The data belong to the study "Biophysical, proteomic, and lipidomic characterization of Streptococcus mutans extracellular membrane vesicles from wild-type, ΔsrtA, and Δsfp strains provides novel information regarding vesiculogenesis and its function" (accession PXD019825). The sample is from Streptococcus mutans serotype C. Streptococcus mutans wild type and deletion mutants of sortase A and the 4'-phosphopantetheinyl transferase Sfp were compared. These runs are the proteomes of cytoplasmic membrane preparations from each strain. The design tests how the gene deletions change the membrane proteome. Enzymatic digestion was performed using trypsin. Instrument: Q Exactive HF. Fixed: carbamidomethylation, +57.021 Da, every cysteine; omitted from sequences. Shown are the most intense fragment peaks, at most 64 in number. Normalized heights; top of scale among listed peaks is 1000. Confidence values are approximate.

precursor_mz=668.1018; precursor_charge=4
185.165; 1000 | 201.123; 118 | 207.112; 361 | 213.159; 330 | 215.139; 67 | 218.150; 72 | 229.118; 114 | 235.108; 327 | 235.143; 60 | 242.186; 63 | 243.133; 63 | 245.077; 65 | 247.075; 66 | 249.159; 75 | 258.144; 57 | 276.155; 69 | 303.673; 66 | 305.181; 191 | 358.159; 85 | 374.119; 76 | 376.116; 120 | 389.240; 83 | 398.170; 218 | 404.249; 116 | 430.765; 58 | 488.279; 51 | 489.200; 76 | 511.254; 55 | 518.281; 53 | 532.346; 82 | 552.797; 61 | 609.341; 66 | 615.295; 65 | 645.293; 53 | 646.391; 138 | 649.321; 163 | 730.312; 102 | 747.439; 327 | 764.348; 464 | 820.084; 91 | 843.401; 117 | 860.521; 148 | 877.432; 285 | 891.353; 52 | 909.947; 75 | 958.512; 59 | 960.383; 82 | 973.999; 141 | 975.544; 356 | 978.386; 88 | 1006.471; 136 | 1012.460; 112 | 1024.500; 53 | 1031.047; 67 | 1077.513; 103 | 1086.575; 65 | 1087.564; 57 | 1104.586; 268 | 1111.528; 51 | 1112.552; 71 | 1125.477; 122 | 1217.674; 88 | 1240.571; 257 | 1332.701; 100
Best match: LVYAYLKDEELDLEDLTNKVSAK, almost certain, 99%
Elemental formula: C120H193N27O41; Theoretical neutral mass: 2668.3847 Da; Intensity explained: 63%; Protein: Cysteine desulfurase (IGS65_006575, A0AAX1K0X7); Species: Streptococcus mutans; Residues the ladder does not order: L1-V2, Y3-L6, D8-L11, A22-K23
Peak identities: a2 185.17; internal YA-CO 207.11; y9 975.54; b2 213.16; internal YA 235.11; y7 747.44; y10 1104.59; internal YAY 398.17; y3 305.18; y8 860.52; y17++ 974.00; y6 646.39; y2-NH3 201.12; y4 404.25; internal LD 229.12; y12 1332.70; y11 1217.67; internal ELD 358.16; y5 532.35; internal DEE 374.12; y16++ 909.95; y2 218.15; internal LT 215.14; y11++ 609.34; internal DE 245.08; y10-H2O 1086.58; internal LK 242.19; internal EL 243.13; y10++ 552.80; y9-NH3 958.51; y8++ 430.77; internal VSA 258.14; y10-NH3 1087.56; internal YAYL 511.25; y9++ 488.28
Probable second peptide in the scan: AKGDWSMDSFIDMEIEK, 3+, precursor 667.97. Ions: y2 276.16; y3 389.24; y4 518.28; y5 649.32; y6 764.35; y7 877.43; y8 1024.50; y9 1111.53